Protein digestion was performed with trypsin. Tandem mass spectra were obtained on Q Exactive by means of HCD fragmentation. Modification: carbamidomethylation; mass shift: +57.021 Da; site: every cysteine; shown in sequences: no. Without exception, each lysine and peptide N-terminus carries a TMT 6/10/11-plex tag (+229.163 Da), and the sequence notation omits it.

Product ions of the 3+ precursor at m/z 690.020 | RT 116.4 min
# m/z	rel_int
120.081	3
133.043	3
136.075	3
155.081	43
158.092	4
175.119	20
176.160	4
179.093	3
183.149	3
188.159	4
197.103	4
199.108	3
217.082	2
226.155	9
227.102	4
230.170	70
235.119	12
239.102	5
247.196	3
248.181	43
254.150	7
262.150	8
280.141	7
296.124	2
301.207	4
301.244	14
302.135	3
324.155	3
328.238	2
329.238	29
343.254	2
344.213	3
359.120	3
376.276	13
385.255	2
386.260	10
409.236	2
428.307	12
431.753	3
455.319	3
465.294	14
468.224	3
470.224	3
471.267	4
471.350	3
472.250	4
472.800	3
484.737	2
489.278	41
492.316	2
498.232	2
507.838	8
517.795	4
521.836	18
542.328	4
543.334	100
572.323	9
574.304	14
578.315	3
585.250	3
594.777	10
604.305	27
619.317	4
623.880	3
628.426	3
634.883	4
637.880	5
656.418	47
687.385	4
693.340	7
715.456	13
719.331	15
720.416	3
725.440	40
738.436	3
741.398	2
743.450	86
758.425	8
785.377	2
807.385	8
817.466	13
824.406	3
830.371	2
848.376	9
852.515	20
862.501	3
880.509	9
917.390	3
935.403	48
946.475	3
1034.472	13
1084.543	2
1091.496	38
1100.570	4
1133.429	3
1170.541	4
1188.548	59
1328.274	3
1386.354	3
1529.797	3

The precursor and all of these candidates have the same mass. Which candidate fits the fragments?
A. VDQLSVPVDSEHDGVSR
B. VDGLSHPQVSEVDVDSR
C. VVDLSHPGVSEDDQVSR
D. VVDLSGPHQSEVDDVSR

Answer: C
Matches (b and y ions) = 4 for A, 3 for B, 18 for C and 9 for D.

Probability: 99%
Peak labels: 155.081: int. PG, 158.092: y1-NH3+, 175.119: y1+, 217.082: int. SE, 230.170: intact tag, 235.119: int. HP, 254.150: int. PGV, 262.150: y2+, 301.244: a1+, 329.238: b1+, 359.120: int. DDQ, 428.307: b2+, 431.753: b6-H2O++, 470.224: int. PGVSE, 471.267: y4-H2O+, 472.250: y4-NH3+, 489.278: y4+, 517.795: b8++, 543.334: b3+, 585.250: int. PGVSED, 594.777: y11++, 604.305: y5+, 628.426: a4+, 656.418: b4+, 715.456: a5+, 719.331: y6+, 725.440: b5-H2O+, 743.450: b5+, 830.371: y7-H2O+, 848.376: y7+, 852.515: a6+, 862.501: b6-H2O+, 880.509: b6+, 917.390: y8-H2O+, 935.403: y8+, 1034.472: y9+, 1091.496: y10+, 1170.541: y11-H2O+, 1188.548: y11+